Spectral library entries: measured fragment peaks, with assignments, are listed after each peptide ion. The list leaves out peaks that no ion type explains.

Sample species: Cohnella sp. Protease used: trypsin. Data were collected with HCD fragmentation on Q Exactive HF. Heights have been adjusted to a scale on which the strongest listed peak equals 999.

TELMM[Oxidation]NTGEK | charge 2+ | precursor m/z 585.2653
* 102.056 -> 60 "imm. E"
* 129.103 -> 282 "y1-H2O"
* 130.087 -> 130 "y1-NH3"
* 147.113 -> 245 "y1"
* 203.103 -> 677 "a2"
* 231.098 -> 999 "b2"
* 258.146 -> 62 "y2-H2O"
* 333.179 -> 72 "y3"
* 344.183 -> 179 "b3"
* 413.677 -> 65 "y7++"
* 434.226 -> 68 "y4"
* 470.217 -> 141 "y8++"
* 548.272 -> 127 "y5"
* 631.305 -> 109 "y6-CH4SO"
* 678.272 -> 62 "y6-NH3"
* 695.305 -> 316 "y6"
* 762.342 -> 171 "y7-CH4SO"
* 826.344 -> 385 "y7"
* 875.430 -> 271 "y8-CH4SO"
* 939.429 -> 447 "y8"
Est. probability: 98%

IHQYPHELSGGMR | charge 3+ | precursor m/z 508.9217
* 102.056 -> 664 "imm. E"
* 110.072 -> 999 "imm. H"
* 136.076 -> 993 "imm. Y"
* 175.119 -> 800 "y1"
* 251.151 -> 589 "b2"
* 388.697 -> 279 "b6++"
* 443.717 -> 329 "y8++"
* 453.219 -> 314 "b7++"
* 471.221 -> 837 "y12+++"
* 492.240 -> 578 "y9++"
* 507.236 -> 590 "y5"
* 620.318 -> 560 "y6"
* 628.795 -> 181 "y11-H2O++"
* 629.293 -> 392 "y11-NH3++"
* 749.363 -> 384 "y7"
* 983.477 -> 282 "y9"
Est. probability: 99%

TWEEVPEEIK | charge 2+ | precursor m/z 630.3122
* 102.056 -> 126 "imm. E"
* 129.103 -> 484 "y1-H2O"
* 130.087 -> 89 "y1-NH3"
* 147.113 -> 265 "y1"
* 159.092 -> 152 "imm. W"
* 215.139 -> 92 "internal EI-CO"
* 243.134 -> 64 "internal EI"
* 259.092 -> 80 "internal EE"
* 260.140 -> 999 "a2"
* 260.197 -> 133 "y2"
* 288.135 -> 723 "b2"
* 356.147 -> 224 "internal PEE"
* 417.176 -> 89 "b3"
* 469.231 -> 130 "internal PEEI"
* 546.218 -> 79 "b4"
* 615.336 -> 781 "y5"
* 621.805 -> 117 "parent-NH3++"
* 714.407 -> 204 "y6"
* 825.439 -> 62 "y7-H2O"
* 843.449 -> 278 "y7"
* 954.488 -> 173 "y8-H2O"
* 972.489 -> 798 "y8"
Est. probability: 99%